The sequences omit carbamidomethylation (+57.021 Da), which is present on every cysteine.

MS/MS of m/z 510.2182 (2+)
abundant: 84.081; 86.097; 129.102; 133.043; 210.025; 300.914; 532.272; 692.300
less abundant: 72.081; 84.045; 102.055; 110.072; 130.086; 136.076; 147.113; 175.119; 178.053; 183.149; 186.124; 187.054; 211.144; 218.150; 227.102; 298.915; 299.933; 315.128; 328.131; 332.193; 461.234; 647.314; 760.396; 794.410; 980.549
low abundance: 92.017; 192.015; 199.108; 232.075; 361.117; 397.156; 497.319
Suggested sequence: unidentified
Measured neutral mass: 1018.422 Da

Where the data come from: Species: Homo sapiens. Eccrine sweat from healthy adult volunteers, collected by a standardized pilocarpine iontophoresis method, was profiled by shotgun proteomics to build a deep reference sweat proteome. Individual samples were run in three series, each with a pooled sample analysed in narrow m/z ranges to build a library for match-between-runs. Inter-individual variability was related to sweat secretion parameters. Sample conditions: material: eccrine sweat; clinical group: healthy. The protease used was trypsin. Source instrument: Q Exactive Plus. These are deconvoluted peaks, so an ion of higher charge, the precursor included, can appear at its 1+ m/z.